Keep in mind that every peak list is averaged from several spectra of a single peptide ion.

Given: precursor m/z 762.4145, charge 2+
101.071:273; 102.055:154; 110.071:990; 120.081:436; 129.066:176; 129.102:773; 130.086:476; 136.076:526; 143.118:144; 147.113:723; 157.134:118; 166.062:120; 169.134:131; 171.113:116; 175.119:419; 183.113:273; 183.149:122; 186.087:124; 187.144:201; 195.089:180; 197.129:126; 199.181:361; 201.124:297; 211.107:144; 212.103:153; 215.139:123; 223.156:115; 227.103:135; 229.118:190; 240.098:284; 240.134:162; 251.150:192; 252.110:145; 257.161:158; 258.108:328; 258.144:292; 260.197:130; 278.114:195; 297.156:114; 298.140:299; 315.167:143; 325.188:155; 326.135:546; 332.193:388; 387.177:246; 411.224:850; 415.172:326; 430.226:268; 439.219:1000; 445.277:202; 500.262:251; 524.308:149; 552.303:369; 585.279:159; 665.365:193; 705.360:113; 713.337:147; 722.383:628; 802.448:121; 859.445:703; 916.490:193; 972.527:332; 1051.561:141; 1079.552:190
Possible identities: {"Q[-17.0265]VDLIIHGGYLGQK": "99%"}
Theoretical neutral mass: 1522.8144 Da
Share of listed intensity explained: 68%
Backbone bonds with an ion: 9 of 13
Source protein: Uncharacterized protein YciO (yciO, P0AFR4)
Position in protein: 167-180
Protein's organism: Escherichia coli
Residues the ladder does not order: Q1-V2, I6-H7, G12-Q13
Fragment assignments: y1 at 147.11, y3 at 332.19, y4 at 445.28, y7 at 722.38, y9 at 972.53, b2 at 211.11, b3 at 326.14, b4 at 439.22, b5 at 552.30, b7 at 802.45, b9 at 916.49, b10 at 1079.55, y1-H2O at 129.10, y1-NH3 at 130.09, y2-H2O at 257.16, y2-NH3 at 258.14, y3-NH3 at 315.17, y7-NH3 at 705.36, a2 at 183.11, a3 at 298.14, a4 at 411.22, a5 at 524.31, a10 at 1051.56, internal LG-CO at 143.12, internal LG at 171.11, internal GQ at 186.09, internal HG at 195.09, internal DL-CO at 201.12, internal IH-CO at 223.16, internal DL at 229.12, internal IH at 251.15, internal HGG at 252.11, internal GGY at 278.11, internal HGGY at 415.17, immonium Q at 101.07, immonium H at 110.07, immonium Y at 136.08

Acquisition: Sampled organism(s): Escherichia coli. The fragments were produced by HCD.